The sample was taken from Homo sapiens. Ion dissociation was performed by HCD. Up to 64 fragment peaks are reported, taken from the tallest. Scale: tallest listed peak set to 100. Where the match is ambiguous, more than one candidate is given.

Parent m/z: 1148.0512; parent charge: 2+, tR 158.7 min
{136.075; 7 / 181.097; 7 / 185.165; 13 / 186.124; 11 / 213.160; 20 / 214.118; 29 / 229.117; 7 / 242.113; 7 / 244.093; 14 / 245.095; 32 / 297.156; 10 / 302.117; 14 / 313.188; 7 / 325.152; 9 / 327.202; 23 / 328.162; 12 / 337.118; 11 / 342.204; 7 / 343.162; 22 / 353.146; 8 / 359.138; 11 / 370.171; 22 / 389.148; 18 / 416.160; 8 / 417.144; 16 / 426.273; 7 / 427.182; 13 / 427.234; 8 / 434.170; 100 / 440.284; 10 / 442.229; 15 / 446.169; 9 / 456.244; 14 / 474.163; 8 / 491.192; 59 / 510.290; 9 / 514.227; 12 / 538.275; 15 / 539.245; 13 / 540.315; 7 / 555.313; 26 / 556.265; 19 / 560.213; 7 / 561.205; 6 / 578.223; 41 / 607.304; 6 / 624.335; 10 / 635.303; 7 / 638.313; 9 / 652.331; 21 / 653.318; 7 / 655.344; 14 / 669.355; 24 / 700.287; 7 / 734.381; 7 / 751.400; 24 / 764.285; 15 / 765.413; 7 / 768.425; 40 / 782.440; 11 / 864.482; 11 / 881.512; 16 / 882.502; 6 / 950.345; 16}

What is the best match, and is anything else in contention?
IVENVNVIISTYGEGESGPM[Oxidation]GN (0.99)

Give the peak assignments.
337.118 y_3+; 434.170 y_4+; 491.192 y_5+; 578.223 y_6+; 764.285 y_8+; 950.345 y_10+; 213.160 b_2+; 342.204 b_3+; 456.244 b_4+; 555.313 b_5+; 669.355 b_6+; 768.425 b_7+; 881.512 b_8+; 370.171 y_4-CH4SO+; 416.160 y_4-H2O+; 417.144 y_4-NH3+; 474.163 y_5-NH3+; 514.227 y_6-CH4SO+; 560.213 y_6-H2O+; 700.287 y_8-CH4SO+; 652.331 b_6-NH3+; 751.400 b_7-NH3+; 864.482 b_8-NH3+; 185.165 a_2+; 186.124 int. NV-CO; 214.118 int. NV; 229.117 int. VE; 242.113 int. SGP; 244.093 int. EN; 245.095 int. PM[Oxidation]; 302.117 int. GPM[Oxidation]; 313.188 int. VNV; 325.152 int. VEN-H2O; 327.202 int. NVI; 328.162 int. NVN; 343.162 int. VEN; 359.138 int. GPM[Oxidation]G; 389.148 int. SGPM[Oxidation]; 426.273 int. VNVI; 440.284 int. NVII; 442.229 int. VENV; 136.075 immonium Y

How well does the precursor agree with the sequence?
m/z (calc) = 1148.0441; error = +6.2 ppm.